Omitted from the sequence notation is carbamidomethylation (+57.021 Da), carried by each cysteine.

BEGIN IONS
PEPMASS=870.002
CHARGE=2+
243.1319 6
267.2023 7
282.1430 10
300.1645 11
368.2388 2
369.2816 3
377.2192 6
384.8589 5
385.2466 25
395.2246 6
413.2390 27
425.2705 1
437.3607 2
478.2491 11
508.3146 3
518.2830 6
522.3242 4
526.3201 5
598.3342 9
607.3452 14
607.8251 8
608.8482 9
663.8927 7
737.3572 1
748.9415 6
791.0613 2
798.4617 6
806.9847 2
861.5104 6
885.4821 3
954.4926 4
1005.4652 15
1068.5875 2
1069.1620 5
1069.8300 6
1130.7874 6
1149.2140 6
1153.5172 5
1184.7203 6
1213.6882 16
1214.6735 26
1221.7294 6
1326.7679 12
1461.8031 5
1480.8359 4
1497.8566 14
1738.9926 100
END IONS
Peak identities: 518.2830 [y4], 1213.6882 [y10], 607.3452 [y10^2], 1326.7679 [y11], 663.8927 [y11^2], 748.9415 [y13^2], 243.1319 [b2], 413.2390 [b4], 526.3201 [b5], 1221.7294 [b11], 885.4821 [y7-NH3], 598.3342 [y10-H2O^2], 282.1430 [b3-H2O], 395.2246 [b4-H2O], 508.3146 [b5-H2O], 1461.8031 [b13-H2O], 385.2466 [a4], 1738.9926 [prec]
Call: ELGIIPTIIRDEELK
Assignment confidence: 0.90
Runners-up: none close
PTMs: none
Molecular formula: C78H135N19O25
Monoisotopic mass: 1737.9877 Da
Bonds covered: 4 of 14
Source protein: Probable aminopeptidase NPEPL1 (NPEPL1, Q8NDH3)
Position in protein: 207-221
Precursor neutral mass: 1737.989 Da

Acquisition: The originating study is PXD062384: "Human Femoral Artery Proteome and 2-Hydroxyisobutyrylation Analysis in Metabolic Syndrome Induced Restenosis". The sample originates from Homo sapiens. The sample was digested using trypsin. Data acquired on timsTOF Pro. Multiply charged fragments may be listed at their singly charged m/z, since the data were charge-deconvoluted.